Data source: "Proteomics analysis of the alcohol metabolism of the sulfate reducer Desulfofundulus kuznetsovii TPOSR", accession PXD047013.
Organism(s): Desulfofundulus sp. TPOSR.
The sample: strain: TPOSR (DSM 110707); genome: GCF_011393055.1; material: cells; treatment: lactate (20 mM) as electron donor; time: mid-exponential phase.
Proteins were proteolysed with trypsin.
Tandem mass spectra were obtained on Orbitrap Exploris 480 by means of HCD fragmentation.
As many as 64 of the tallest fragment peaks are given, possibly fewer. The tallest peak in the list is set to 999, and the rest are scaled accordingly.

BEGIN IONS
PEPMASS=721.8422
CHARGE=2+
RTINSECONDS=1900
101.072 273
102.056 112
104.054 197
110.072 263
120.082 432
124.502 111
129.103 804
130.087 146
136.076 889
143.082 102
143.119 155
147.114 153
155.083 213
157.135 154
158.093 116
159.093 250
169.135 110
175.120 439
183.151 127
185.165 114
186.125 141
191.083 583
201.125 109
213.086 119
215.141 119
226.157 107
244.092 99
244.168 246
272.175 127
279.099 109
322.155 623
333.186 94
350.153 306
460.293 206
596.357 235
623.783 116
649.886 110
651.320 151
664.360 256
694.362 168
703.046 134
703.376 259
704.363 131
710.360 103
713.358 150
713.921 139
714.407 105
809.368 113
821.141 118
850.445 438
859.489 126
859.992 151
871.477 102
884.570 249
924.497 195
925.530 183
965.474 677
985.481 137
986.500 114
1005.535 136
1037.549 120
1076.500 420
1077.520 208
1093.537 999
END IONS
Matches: {"YWQDFQDTLAR": "firm, 99%"}
Mods: none
Chemical formula: C66H91N17O20
Precursor mass error: +5.0 ppm
Bonds covered: 6 of 10
Precursor neutral mass: 1441.670 Da
Residues the ladder does not order: Y1-W2, Q6-D7, T8-A10
Identified fragments:
- Q immonium, 101.07
- F immonium, 120.08
- Y immonium, 136.08
- y1-NH3, 158.09
- W immonium, 159.09
- y1, 175.12
- TL internal, 215.14
- QD internal, 244.09
- a2, 322.16
- b2, 350.15
- y4, 460.29
- y6, 703.38
- y7, 850.45
- y8, 965.47
- y9-NH3, 1076.50
- y9, 1093.54